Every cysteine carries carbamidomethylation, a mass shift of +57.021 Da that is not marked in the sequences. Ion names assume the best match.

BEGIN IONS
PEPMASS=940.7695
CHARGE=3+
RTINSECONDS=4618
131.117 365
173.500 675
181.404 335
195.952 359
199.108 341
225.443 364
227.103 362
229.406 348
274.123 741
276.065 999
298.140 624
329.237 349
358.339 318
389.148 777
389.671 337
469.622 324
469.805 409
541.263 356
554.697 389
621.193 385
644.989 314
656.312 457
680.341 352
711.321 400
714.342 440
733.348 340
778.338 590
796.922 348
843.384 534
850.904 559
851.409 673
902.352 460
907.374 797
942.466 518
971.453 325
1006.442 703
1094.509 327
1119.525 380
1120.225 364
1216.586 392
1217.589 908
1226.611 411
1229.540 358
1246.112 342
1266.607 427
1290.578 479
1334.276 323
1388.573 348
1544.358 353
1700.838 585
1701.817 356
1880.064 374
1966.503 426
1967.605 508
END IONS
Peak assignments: 274.123 [b2]; 298.140 [internal PEA]; 389.148 [b3]; 389.671 [y6++]; 656.312 [b6]; 778.338 [y6]; 850.904 [y15++]; 851.409 [y15++ isotope]; 907.374 [y7]; 1006.442 [y8]; 1119.525 [y9]; 1216.586 [y22++]; 1290.578 [y11]; 1700.838 [y15]
Shortlist:
1. ICDPGLTSFEPEALGNLVEGM[Oxidation]DFHR, probability 0.90
Elemental formula: C122H186N32O41S2 | Calculated monoisotopic mass: 2819.2895 Da | Precursor mass error: -1.0 ppm | Matched intensity: 33% | Backbone bonds with an ion: 9 of 24 | Source protein: Calcium/calmodulin-dependent protein kinase type II subunit beta (Camk2b, P28652) | Species: Mus musculus | Measured neutral mass: 2819.287 Da | Order not fixed by the main ion series: I1-C2, P4-L6, T7-E10, P11-L14, G15-N16, G20-R25

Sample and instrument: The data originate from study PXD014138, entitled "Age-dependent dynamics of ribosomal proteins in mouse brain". Sample species: Mus musculus. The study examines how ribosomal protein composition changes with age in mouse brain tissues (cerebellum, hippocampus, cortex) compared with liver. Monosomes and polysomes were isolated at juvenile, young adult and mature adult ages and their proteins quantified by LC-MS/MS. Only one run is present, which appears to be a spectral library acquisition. Sample conditions: strain: CD-1 IGS. Digestion was done with trypsin. The experiment used Orbitrap Fusion as its mass spectrometer.